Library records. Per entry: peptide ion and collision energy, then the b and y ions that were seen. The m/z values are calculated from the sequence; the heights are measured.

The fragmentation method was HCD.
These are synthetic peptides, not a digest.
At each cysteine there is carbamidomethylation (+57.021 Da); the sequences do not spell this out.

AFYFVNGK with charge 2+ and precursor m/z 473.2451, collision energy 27
mz=147.113 int=1 y1
mz=204.134 int=6 y2
mz=219.113 int=48 b2
mz=282.661 int=1 y5²⁺
mz=318.177 int=27 y3
mz=364.192 int=15 y6²⁺
mz=382.176 int=6 b3
mz=417.246 int=32 y4
mz=437.727 int=4 y7²⁺
mz=564.314 int=53 y5
mz=628.313 int=1 b5
mz=727.377 int=100 y6
mz=874.446 int=4 y7

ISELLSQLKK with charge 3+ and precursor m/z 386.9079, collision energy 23
mz=147.113 int=3 y1
mz=201.123 int=6 b2
mz=275.208 int=2 y2
mz=302.195 int=1 y5²⁺
mz=330.166 int=6 b3
mz=358.737 int=3 y6²⁺
mz=388.292 int=1 y3
mz=415.279 int=11 y7²⁺
mz=443.250 int=3 b4
mz=479.800 int=17 y8²⁺
mz=516.350 int=2 y4
mz=523.316 int=100 y9²⁺
mz=556.334 int=1 b5
mz=603.382 int=10 y5
mz=716.466 int=8 y6
mz=771.425 int=1 b7
mz=829.551 int=5 y7

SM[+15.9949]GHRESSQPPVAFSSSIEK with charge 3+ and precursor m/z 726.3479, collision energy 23
mz=147.113 int=2 y1
mz=235.075 int=2 b2
mz=276.155 int=1 y2
mz=508.714 int=48 b9²⁺
mz=532.785 int=2 y10²⁺
mz=557.241 int=19 b10²⁺
mz=563.304 int=1 y5
mz=581.311 int=100 y11²⁺
mz=605.767 int=3 b11²⁺
mz=650.336 int=3 y6
mz=655.301 int=11 b12²⁺
mz=690.820 int=8 b13²⁺
mz=764.354 int=3 b14²⁺
mz=797.404 int=7 y7
mz=807.870 int=1 b15²⁺
mz=868.441 int=9 y8
mz=888.363 int=2 b8
mz=967.509 int=2 y9
mz=971.984 int=5 y18²⁺
mz=1016.421 int=45 b9
mz=1064.562 int=15 y10
mz=1161.615 int=18 y11

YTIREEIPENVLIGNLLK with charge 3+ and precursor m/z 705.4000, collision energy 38
mz=147.113 int=12 y1
mz=187.144 int=1 y3²⁺
mz=260.197 int=17 y2
mz=265.118 int=5 b2
mz=329.218 int=1 y6²⁺
mz=332.177 int=1 b5²⁺
mz=373.281 int=8 y3
mz=396.698 int=3 b6²⁺
mz=453.240 int=1 b7²⁺
mz=487.324 int=5 y4
mz=501.766 int=3 b8²⁺
mz=534.303 int=5 b4
mz=544.345 int=45 y5
mz=566.288 int=1 b9²⁺
mz=605.364 int=2 y11²⁺
mz=623.309 int=3 b10²⁺
mz=657.429 int=47 y6
mz=663.346 int=6 b5
mz=672.843 int=5 b11²⁺
mz=770.513 int=49 y7
mz=792.389 int=100 b6
mz=869.582 int=7 y8
mz=905.473 int=83 b7
mz=983.625 int=8 y9
mz=1112.667 int=3 y10
mz=1131.568 int=20 b9
mz=1209.720 int=3 y11
mz=1245.611 int=24 b10
mz=1344.679 int=3 b11
mz=1457.763 int=1 b12

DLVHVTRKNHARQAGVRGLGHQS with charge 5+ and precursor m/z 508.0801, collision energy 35
mz=106.050 int=29 y1
mz=186.087 int=1 y3²⁺
mz=229.118 int=100 b2
mz=233.126 int=1 b4²⁺
mz=234.108 int=29 y2
mz=252.137 int=1 y7³⁺
mz=328.187 int=5 b3
mz=371.167 int=1 y3
mz=400.891 int=1 b10³⁺
mz=411.235 int=2 b7²⁺
mz=446.245 int=1 y13³⁺
mz=475.283 int=3 b8²⁺
mz=476.604 int=2 b12³⁺
mz=491.931 int=1 y14³⁺
mz=519.290 int=20 b13³⁺
mz=532.304 int=4 b9²⁺
mz=561.977 int=2 b15³⁺
mz=564.314 int=3 b5
mz=600.833 int=2 b10²⁺
mz=633.345 int=2 y12²⁺
mz=647.033 int=17 b17³⁺
mz=658.360 int=2 y18³⁺
mz=665.362 int=3 b6
mz=691.383 int=6 y19³⁺
mz=722.742 int=22 b20³⁺
mz=737.069 int=2 y20³⁺
mz=737.393 int=2 y14²⁺
mz=768.428 int=4 b21³⁺
mz=970.046 int=2 b17²⁺

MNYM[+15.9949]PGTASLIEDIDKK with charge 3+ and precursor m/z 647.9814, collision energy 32
mz=147.113 int=14 y1
mz=246.091 int=49 b2
mz=275.208 int=37 y2
mz=390.235 int=12 y3
mz=409.154 int=34 b3
mz=430.740 int=8 y7²⁺
mz=503.319 int=12 y4
mz=530.798 int=6 y9²⁺
mz=556.189 int=19 b4
mz=616.840 int=2 y11²⁺
mz=618.346 int=19 y5
mz=645.351 int=5 y12²⁺
mz=693.877 int=100 y13²⁺
mz=747.388 int=44 y6
mz=767.395 int=17 y14²⁺
mz=811.311 int=3 b7
mz=848.927 int=7 y15²⁺
mz=860.472 int=43 y7
mz=882.348 int=6 b8
mz=905.948 int=3 y16²⁺
mz=969.380 int=6 b9
mz=973.556 int=13 y8
mz=1060.589 int=23 y9
mz=1131.626 int=11 y10
mz=1232.673 int=5 y11
mz=1289.695 int=6 y12
mz=1386.747 int=31 y13

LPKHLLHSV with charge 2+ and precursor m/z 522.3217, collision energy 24
mz=205.118 int=14 y2
mz=211.144 int=14 b2
mz=339.239 int=18 b3
mz=342.177 int=55 y3
mz=353.206 int=5 y6²⁺
mz=417.253 int=44 y7²⁺
mz=420.266 int=55 b7²⁺
mz=455.261 int=14 y4
mz=463.782 int=33 b8²⁺
mz=465.780 int=100 y8²⁺
mz=568.345 int=6 y5
mz=589.382 int=14 b5
mz=702.466 int=18 b6
mz=705.404 int=28 y6
mz=833.499 int=21 y7
mz=839.525 int=17 b7
mz=930.552 int=12 y8

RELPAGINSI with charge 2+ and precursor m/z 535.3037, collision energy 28
mz=132.102 int=18 y1
mz=219.134 int=38 y2
mz=284.166 int=1 b5²⁺
mz=286.151 int=3 b2
mz=312.677 int=6 b6²⁺
mz=333.177 int=14 y3
mz=369.219 int=6 b7²⁺
mz=399.235 int=33 b3
mz=426.240 int=6 b8²⁺
mz=446.261 int=2 y4
mz=469.756 int=36 b9²⁺
mz=496.288 int=2 b4
mz=567.325 int=27 b5
mz=624.346 int=74 b6
mz=671.372 int=11 y7
mz=737.430 int=100 b7
mz=851.473 int=62 b8
mz=938.505 int=18 b9

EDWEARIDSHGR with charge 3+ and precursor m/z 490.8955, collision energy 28
mz=175.119 int=4 y1
mz=185.103 int=3 y3²⁺
mz=228.619 int=23 y4²⁺
mz=232.140 int=8 y2
mz=245.077 int=9 b2
mz=420.725 int=16 y7²⁺
mz=456.244 int=91 y8²⁺
mz=520.765 int=100 y9²⁺
mz=571.258 int=12 y5
mz=613.805 int=70 y10²⁺
mz=671.318 int=25 y11²⁺

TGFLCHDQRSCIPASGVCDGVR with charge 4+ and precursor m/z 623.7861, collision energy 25
mz=159.076 int=3 b2
mz=175.119 int=4 y1
mz=274.187 int=2 y2
mz=303.637 int=21 y5²⁺
mz=306.145 int=2 b3
mz=331.209 int=16 y3
mz=353.171 int=6 y6²⁺
mz=381.682 int=4 y7²⁺
mz=425.198 int=9 y8²⁺
mz=446.236 int=22 y4
mz=454.861 int=2 b11³⁺
mz=492.555 int=6 b12³⁺
mz=509.243 int=7 y10²⁺
mz=524.906 int=6 b13³⁺
mz=548.585 int=6 b14³⁺
mz=577.596 int=2 b15³⁺
mz=579.260 int=1 b5
mz=596.603 int=2 b16³⁺
mz=606.266 int=100 y5
mz=645.800 int=1 y12²⁺
mz=681.788 int=23 b11²⁺
mz=705.335 int=9 y6
mz=729.667 int=2 y19³⁺
mz=738.330 int=83 b12²⁺
mz=762.356 int=15 y7
mz=773.342 int=1 b21³⁺
mz=778.689 int=2 y20³⁺
mz=786.856 int=4 b13²⁺
mz=797.697 int=1 y21³⁺
mz=822.375 int=35 b14²⁺
mz=831.345 int=5 b7
mz=849.388 int=21 y8
mz=865.891 int=12 b15²⁺
mz=894.401 int=80 b16²⁺
mz=920.425 int=3 y9
mz=943.935 int=23 b17²⁺
mz=957.439 int=1 y17²⁺
mz=1017.478 int=6 y10
mz=1475.652 int=6 b12

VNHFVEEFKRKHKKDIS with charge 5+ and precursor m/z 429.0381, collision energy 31
mz=106.050 int=100 y1
mz=110.071 int=63 Imm-H
mz=176.092 int=2 b3²⁺
mz=214.119 int=4 b2
mz=219.134 int=8 y2
mz=351.178 int=24 b3
mz=364.208 int=12 y6²⁺
mz=428.256 int=3 y7²⁺
mz=429.595 int=63 y10³⁺
mz=462.256 int=10 y4
mz=472.258 int=7 b11³⁺
mz=472.609 int=14 y11³⁺
mz=498.246 int=52 b4
mz=506.307 int=7 y8²⁺
mz=515.623 int=20 y12³⁺
mz=548.646 int=22 y13³⁺
mz=570.354 int=25 y9²⁺
mz=590.351 int=17 y5
mz=597.314 int=23 b5
mz=597.669 int=48 y14³⁺
mz=643.355 int=10 y15³⁺
mz=643.888 int=29 y10²⁺
mz=708.410 int=25 y11²⁺
mz=727.410 int=6 y6
mz=772.931 int=33 y12²⁺
mz=822.465 int=7 y13²⁺